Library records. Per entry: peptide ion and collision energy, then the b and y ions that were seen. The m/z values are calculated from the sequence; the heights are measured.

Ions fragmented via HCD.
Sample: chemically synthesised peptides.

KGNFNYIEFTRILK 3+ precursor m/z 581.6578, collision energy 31
147.113 210 y1
186.124 30 b2
260.197 90 y2
281.143 60 b5++
300.167 20 b3
315.719 20 y5++
362.674 80 b6++
373.281 20 y3
389.253 140 y6++
419.216 40 b7++
447.235 60 b4
453.774 140 y7++
510.316 90 y8++
529.382 60 y4
561.278 430 b5
591.848 40 y9++
630.430 240 y5
648.869 50 y10++
685.846 210 b11++
722.403 40 y11++
724.341 859 b6
742.388 210 b12++
777.498 539 y6
779.425 70 y12++
798.930 260 b13++
807.936 400 y13++
837.425 170 b7
906.541 999 y7
966.468 100 b8
1019.625 150 y8
1182.688 30 y9

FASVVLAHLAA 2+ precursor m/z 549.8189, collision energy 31
161.092 60 y2
219.113 999 b2
274.176 40 y3
306.145 360 b3
397.250 210 y8++
405.213 70 b4
411.235 310 y4
413.235 80 b8++
469.777 40 b9++
476.285 40 y10++
482.272 240 y5
504.282 40 b5
595.356 360 y6
694.425 749 y7
793.493 180 y8
825.462 80 b8
880.525 649 y9
951.562 110 y10

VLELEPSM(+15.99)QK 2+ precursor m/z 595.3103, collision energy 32
147.113 30 y1
213.160 529 b2
275.171 40 y2
303.649 80 y5++
342.202 290 b3
422.207 60 y3
455.286 50 b4
509.239 60 y4
584.329 20 b5
606.292 999 y5
735.334 170 y6
848.418 240 y7
977.461 300 y8
1090.545 40 y9